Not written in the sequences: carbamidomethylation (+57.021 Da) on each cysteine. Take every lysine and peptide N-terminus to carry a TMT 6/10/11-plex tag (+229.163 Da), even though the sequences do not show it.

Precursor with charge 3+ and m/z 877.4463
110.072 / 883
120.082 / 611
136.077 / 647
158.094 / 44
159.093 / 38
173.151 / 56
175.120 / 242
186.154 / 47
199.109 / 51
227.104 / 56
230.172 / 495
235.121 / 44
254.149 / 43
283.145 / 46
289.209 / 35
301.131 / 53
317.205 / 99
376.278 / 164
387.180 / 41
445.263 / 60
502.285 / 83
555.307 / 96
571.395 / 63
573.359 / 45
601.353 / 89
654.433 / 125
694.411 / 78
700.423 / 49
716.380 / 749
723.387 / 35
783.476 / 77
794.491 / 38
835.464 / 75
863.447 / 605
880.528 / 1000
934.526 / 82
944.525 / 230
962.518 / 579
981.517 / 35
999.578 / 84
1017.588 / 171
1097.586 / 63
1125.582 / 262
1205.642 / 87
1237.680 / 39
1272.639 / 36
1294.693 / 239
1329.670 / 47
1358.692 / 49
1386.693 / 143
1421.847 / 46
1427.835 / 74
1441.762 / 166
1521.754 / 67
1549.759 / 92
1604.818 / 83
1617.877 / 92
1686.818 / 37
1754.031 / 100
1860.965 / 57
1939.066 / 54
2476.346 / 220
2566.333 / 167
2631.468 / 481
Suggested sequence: SQGVDFVYFGGYHPEM(ox)GLLLR (99%)
PTMs: oxidation on M16
Formula: C119[13C]4H181N28[15N]O33S
Calculated monoisotopic mass: 2629.3202 Da
Precursor error: -1.2 ppm
Intensity explained: 79%
Bonds covered: 15 of 20
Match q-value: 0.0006
Source protein: ABC-type transporter, periplasmic component: HAAT family (livK1, Q0K8G3)
Organism: Cupriavidus necator
Neutral mass: 2629.317 Da
Order not shown by the fragments: P14-M16, G17-L20
Peak assignments:
imm(H) 110.072
imm(F) 120.082
imm(Y) 136.077
y1-NH3 158.094
y1 175.120
int PE-CO 199.109
int PE 227.104
cleaved tag 230.172
int HP 235.121
a1 289.209
int YH 301.131
b1 317.205
b2 445.263
b3 502.285
y5 571.395
a4 573.359
b4 601.353
y6-CH4SO 654.433
b5 716.380
y7-CH4SO 783.476
b6 863.447
y8-CH4SO 880.528
a7 934.526
y8 944.525
b7 962.518
y9-CH4SO 1017.588
a8 1097.586
b8 1125.582
y11-CH4SO 1237.680
b9 1272.639
y12-CH4SO 1294.693
b10 1329.670
y12 1358.692
b11 1386.693
y13-CH4SO 1441.762
a12 1521.754
b12 1549.759
y14-CH4SO 1604.818
b13 1686.818

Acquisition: Species sampled: Cupriavidus necator H16. Sample conditions: strain: H16; material: cells. Protease for the digest: trypsin. Data were collected on Q Exactive. Fragment m/z values are singly charged equivalents where a charge could be assigned, and as recorded otherwise.